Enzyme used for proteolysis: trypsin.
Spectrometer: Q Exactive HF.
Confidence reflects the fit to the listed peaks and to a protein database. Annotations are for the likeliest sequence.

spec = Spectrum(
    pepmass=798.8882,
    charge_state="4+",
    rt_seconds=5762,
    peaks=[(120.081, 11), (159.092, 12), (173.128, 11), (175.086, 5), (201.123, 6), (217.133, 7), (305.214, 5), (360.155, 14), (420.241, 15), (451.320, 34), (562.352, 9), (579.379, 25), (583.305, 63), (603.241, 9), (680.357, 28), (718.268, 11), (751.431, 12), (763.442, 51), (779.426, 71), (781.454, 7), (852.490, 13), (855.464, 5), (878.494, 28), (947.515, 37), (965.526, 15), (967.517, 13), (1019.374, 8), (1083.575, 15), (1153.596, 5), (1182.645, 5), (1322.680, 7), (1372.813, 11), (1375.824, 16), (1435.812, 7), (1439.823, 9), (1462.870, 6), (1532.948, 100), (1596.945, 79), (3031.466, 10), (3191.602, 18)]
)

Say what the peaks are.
{"451.320": "y1 +K(+304.21)", "579.379": "y2 +Q", "781.454": "y3 +W(+15.99)", "852.490": "y4 +A", "967.517": "y5 +D", "1153.596": "y6 +W", "420.241": "b1 +(+304.21)-D", "583.305": "b2 +Y", "680.357": "b3 +P", "779.426": "b4 +V", "878.494": "b5 +V", "965.526": "b6 +S", "1322.680": "b9 +IED", "562.352": "y2-17", "763.442": "y3-18", "947.515": "b6-18", "751.431": "a4", "173.128": "int SI-28", "201.123": "int SI", "360.155": "int DPF", "603.241": "int PFDQD", "718.268": "int PFDQDD", "120.081": "immonium F", "159.092": "immonium W", "305.214": "tag ion"}

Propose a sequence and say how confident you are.
(+304.21)-DYPVVSIEDPFDQDDWDAW(+15.99)QK(+304.21)
Confidence: high, 90%

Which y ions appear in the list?
y1, y2, y3, y4, y5 and y6.

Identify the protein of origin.
Alpha-enolase (Eno1, P04764), residues 286 to 306 (other genes whose proteins hold it: 2).